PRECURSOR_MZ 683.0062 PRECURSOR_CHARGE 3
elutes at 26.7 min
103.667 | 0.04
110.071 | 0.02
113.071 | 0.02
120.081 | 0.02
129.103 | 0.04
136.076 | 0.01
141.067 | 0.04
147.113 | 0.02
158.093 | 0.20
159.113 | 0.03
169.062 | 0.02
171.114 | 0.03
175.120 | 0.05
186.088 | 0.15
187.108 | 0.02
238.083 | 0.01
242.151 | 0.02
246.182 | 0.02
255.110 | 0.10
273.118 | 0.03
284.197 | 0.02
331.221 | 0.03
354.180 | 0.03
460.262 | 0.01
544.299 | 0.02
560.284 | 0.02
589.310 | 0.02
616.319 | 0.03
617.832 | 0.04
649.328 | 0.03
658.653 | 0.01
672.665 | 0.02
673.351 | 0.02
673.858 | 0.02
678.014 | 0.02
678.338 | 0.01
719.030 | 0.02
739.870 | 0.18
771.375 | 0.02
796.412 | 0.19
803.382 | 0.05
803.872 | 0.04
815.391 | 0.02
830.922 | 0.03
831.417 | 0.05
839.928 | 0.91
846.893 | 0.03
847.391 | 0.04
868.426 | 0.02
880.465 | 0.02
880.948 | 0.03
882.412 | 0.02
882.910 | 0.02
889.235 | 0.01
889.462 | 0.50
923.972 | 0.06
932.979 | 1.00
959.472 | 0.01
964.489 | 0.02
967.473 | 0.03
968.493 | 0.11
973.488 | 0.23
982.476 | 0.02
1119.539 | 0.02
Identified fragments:
mz,ion
803.382,y13^2+
847.391,y14^2+ iso1
129.103,y1-18
171.114,b2
967.473,y17^2+
846.893,y14^2+
815.391,b8
882.910,y15^2+ iso1
110.071,imm. H
771.375,y13-64^2+
284.197,b3
246.182,y2
982.476,y8
1119.539,y9
147.113,y1
882.412,y15^2+
868.426,y7
136.076,imm. Y
Candidates:
- IGLASPEM[Oxidation]IHNWSYGEVK: 90%
Modified residues: oxidation on M8; Molecular formula: C92H139N23O28S; Theoretical neutral mass: 2045.9881 Da; Precursor mass error: +4.2 ppm; Matched intensity: 9%; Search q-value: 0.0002; From protein: DNA-directed RNA polymerase subunit beta' (rpoC, A0A8S0WLQ8); Species: Acididesulfobacillus acetoxydans; Observed mass: 2045.997 Da; Order taken from the database: P6-M8, W12-E16

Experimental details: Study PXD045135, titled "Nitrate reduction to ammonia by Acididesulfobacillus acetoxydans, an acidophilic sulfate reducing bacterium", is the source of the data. The sample comes from Acididesulfobacillus acetoxydans. Sample details: strain: DSM 29876; material: cells; medium: anoxic basal medium with glycerol and yeast extract; time: mid-exponential phase; treatment: nitrate as electron acceptor (20 mM nitrate). For digestion, trypsin was used. The spectra come from Orbitrap Exploris 480, and fragmentation was by HCD.